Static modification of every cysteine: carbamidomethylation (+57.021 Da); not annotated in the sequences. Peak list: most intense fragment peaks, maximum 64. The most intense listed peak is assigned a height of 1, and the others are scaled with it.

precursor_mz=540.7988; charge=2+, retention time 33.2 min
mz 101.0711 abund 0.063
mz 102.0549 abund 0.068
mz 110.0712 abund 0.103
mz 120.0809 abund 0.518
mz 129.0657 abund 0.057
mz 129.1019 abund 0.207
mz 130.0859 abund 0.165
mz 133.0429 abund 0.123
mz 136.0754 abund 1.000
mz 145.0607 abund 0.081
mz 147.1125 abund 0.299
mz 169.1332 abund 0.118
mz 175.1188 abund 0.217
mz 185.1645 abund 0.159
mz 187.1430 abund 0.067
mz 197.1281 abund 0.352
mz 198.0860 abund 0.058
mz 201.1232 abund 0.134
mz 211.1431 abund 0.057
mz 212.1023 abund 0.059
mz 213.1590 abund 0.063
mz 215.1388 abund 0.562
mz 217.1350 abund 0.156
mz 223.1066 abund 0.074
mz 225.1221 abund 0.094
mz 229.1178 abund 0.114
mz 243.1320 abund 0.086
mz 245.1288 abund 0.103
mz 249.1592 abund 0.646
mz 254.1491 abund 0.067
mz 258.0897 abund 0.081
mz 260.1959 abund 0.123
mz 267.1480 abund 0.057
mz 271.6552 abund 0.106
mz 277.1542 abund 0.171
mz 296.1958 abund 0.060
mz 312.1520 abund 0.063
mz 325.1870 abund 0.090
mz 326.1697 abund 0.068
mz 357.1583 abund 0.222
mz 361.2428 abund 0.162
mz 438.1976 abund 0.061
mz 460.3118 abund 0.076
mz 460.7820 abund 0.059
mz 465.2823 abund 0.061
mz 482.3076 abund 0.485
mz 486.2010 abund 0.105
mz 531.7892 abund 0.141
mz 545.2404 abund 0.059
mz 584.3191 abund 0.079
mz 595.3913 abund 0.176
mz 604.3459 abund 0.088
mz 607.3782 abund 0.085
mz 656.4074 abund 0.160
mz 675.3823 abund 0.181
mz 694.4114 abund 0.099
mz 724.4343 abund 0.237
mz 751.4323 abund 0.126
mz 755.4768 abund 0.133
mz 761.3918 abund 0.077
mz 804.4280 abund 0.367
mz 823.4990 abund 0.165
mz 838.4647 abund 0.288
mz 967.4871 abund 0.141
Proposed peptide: ELSGSFVTLK (prob. 0.99)
Mass error: -3.0 ppm; Bonds covered: 8 of 9; Precursor neutral mass: 1079.583 Da; Order taken from the database: E1-L2
Peak assignments: 102.0549 -> a1; 120.0809 -> immonium F; 129.1019 -> y1-H2O; 130.0859 -> y1-NH3; 147.1125 -> y1; 215.1388 -> a2; 225.1221 -> b2-H2O; 243.1320 -> b2; 260.1959 -> y2; 312.1520 -> b3-H2O; 361.2428 -> y3; 460.3118 -> y4; 531.7892 -> p-H2O++; 607.3782 -> y5; 694.4114 -> y6; 751.4323 -> y7; 838.4647 -> y8

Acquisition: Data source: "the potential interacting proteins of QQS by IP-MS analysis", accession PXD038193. Sample from Arabidopsis thaliana. The sample: material: anthers; time: flower stage 12-15; genotype: QQS overexpression (35S:QQS-GFP); extract: anti-GFP immunoprecipitation. Digest: trypsin. The fragmentation method was HCD, and the measurements were made on LTQ.